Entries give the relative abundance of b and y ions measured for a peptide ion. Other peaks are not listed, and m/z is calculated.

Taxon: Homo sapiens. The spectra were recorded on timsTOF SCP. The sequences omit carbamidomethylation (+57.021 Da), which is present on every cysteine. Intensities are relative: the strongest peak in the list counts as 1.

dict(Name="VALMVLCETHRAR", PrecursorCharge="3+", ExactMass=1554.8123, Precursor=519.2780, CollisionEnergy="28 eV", msms=[
    (284.1969, 0.24, "b3"),
    (385.2068, 0.33, "y6++"),
    (415.2374, 0.09, "b4"),
    (465.2221, 0.17, "y7++"),
    (521.7642, 0.32, "y8++"),
    (571.2984, 1.00, "y9++"),
    (636.8186, 0.41, "y10++"),
    (640.3638, 0.25, "y5"),
    (655.8391, 0.26, "b11++"),
    (693.3607, 0.38, "y11++"),
    (728.8792, 0.23, "y12++"),
    (916.4631, 0.20, "b8"),
    (929.4370, 0.18, "y7"),
    (1042.5211, 0.09, "y8")
])

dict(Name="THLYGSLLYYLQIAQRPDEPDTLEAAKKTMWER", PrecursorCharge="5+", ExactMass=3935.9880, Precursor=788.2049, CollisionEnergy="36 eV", msms=[
    (239.1139, 0.90, "b2"),
    (304.1616, 0.56, "y2"),
    (352.1979, 0.75, "b3"),
    (425.7156, 0.49, "y6++"),
    (443.2451, 0.56, "b8++"),
    (490.2408, 0.59, "y3"),
    (515.2612, 0.30, "b4"),
    (524.7767, 0.51, "b9++"),
    (525.2817, 1.00, "y8++"),
    (560.8002, 0.99, "y9++"),
    (572.2827, 0.40, "b5"),
    (606.3084, 0.81, "b10++"),
    (621.2814, 0.55, "y4"),
    (625.3215, 0.42, "y10++"),
    (659.3148, 0.27, "b6"),
    (681.8635, 0.57, "y11++"),
    (722.3290, 0.17, "y5"),
    (726.8797, 0.85, "b12++"),
    (772.3988, 0.50, "b7"),
    (789.9009, 0.18, "y13++"),
    (838.4272, 0.09, "y14++"),
    (850.4240, 0.34, "y6"),
    (882.9696, 0.93, "b15++"),
    (885.4829, 0.18, "b8"),
    (902.9485, 0.50, "y15++"),
    (978.5189, 0.62, "y7"),
    (1008.9884, 0.60, "y17++"),
    (1009.5466, 0.30, "b17++"),
    (1048.5463, 0.75, "b9"),
    (1049.5560, 0.34, "y8"),
    (1087.0389, 0.72, "y18++"),
    (1120.5931, 0.21, "y9"),
    (1131.5813, 0.25, "b19++"),
    (1186.5868, 0.24, "y20++"),
    (1211.6095, 0.36, "b10"),
    (1249.6357, 0.32, "y10"),
    (1324.6936, 0.35, "b11")
])

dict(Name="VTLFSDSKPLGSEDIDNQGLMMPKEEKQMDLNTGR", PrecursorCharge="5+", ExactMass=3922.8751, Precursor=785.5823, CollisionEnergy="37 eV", msms=[
    (201.1234, 0.35, "b2"),
    (232.1404, 0.46, "y2"),
    (314.2074, 0.29, "b3"),
    (447.2310, 1.00, "y4"),
    (461.2758, 0.25, "b4"),
    (531.7717, 0.39, "y9++"),
    (560.3151, 0.43, "y5"),
    (573.3137, 0.27, "b11++"),
    (596.2930, 0.14, "y10++"),
    (660.8143, 0.35, "y11++"),
    (663.3348, 0.21, "b6"),
    (675.3420, 0.36, "y6"),
    (724.8618, 0.57, "y12++"),
    (738.8644, 0.50, "b14++"),
    (773.3881, 0.35, "y13++"),
    (806.3825, 0.31, "y7"),
    (838.9084, 0.32, "y14++"),
    (904.4286, 0.37, "y15++"),
    (934.4411, 0.24, "y8"),
    (960.9706, 0.95, "y16++"),
    (1053.5106, 0.37, "y18++"),
    (1062.5360, 0.15, "y9"),
    (1088.5986, 0.09, "b10"),
    (1168.0457, 0.37, "y20++"),
    (1545.7689, 0.35, "y13")
])

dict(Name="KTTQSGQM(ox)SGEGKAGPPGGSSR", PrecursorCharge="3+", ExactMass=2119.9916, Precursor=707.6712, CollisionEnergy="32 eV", msms=[
    (406.2045, 1.00, "y4"),
    (550.2782, 0.22, "y12++"),
    (560.2787, 0.26, "y6"),
    (657.3315, 0.31, "y7"),
    (704.3303, 0.46, "b14++"),
    (714.3529, 0.30, "y8"),
    (785.3900, 0.60, "y9"),
    (788.3626, 0.41, "y17++")
])

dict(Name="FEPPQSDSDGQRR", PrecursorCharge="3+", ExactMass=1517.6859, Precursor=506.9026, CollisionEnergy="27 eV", msms=[
    (230.1430, 0.32, "y3++"),
    (258.6537, 0.35, "y4++"),
    (277.1183, 0.30, "b2"),
    (331.2201, 0.21, "y2"),
    (359.6832, 0.19, "y6++"),
    (460.7127, 0.20, "y8++"),
    (516.3001, 0.34, "y4"),
    (524.7419, 0.48, "y9++"),
    (573.2683, 0.56, "y10++"),
    (621.7947, 1.00, "y11++"),
    (686.3144, 0.28, "b6"),
    (686.3160, 0.21, "y12++"),
    (718.3591, 0.18, "y6"),
    (833.3860, 0.16, "y7"),
    (920.4180, 0.22, "y8")
])

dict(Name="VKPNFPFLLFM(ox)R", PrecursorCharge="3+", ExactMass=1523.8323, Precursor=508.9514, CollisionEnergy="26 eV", msms=[
    (322.1544, 0.25, "y2"),
    (415.7316, 0.09, "b7++"),
    (469.2228, 0.91, "y3"),
    (582.3068, 1.00, "y4"),
    (586.3348, 0.41, "b5"),
    (695.3909, 0.38, "y5"),
    (713.3892, 0.64, "y11++"),
    (830.4559, 0.35, "b7"),
    (842.4593, 0.09, "y6")
])

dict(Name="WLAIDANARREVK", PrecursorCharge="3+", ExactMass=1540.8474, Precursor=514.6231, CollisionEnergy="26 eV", msms=[
    (246.1812, 0.25, "y2"),
    (300.1707, 0.28, "b2"),
    (371.2078, 0.31, "b3"),
    (436.7567, 0.28, "y7++"),
    (472.2752, 0.37, "y8++"),
    (529.7887, 0.27, "y9++"),
    (586.3307, 0.61, "y10++"),
    (621.8493, 1.00, "y11++"),
    (648.8440, 0.26, "b11++"),
    (678.3913, 0.58, "y12++"),
    (698.3782, 0.58, "b12++")
])

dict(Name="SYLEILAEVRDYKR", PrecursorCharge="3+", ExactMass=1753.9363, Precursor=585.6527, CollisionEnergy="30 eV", msms=[
    (251.1026, 0.72, "b2"),
    (364.1867, 0.20, "b3"),
    (466.2773, 0.25, "y3"),
    (483.2618, 0.71, "y7++"),
    (493.2293, 0.24, "b4"),
    (575.3224, 1.00, "y9++"),
    (631.8644, 0.41, "y10++"),
    (696.3857, 0.72, "y11++"),
    (737.4053, 0.10, "y5"),
    (752.9277, 0.64, "y12++"),
    (790.4345, 0.18, "b7"),
    (790.9196, 0.29, "b13++"),
    (836.4737, 0.66, "y6")
])

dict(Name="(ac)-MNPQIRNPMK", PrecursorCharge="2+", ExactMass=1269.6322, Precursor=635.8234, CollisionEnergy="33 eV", msms=[
    (278.1533, 0.49, "y2"),
    (288.1013, 0.34, "b2"),
    (375.2061, 0.51, "y3"),
    (385.1540, 0.59, "b3"),
    (513.2126, 0.41, "b4"),
    (626.2966, 0.73, "b5"),
    (645.3501, 1.00, "y5"),
    (758.4341, 0.61, "y6"),
    (782.3978, 0.10, "b6"),
    (886.4927, 0.52, "y7"),
    (983.5455, 0.43, "y8"),
    (1124.5339, 0.38, "b9")
])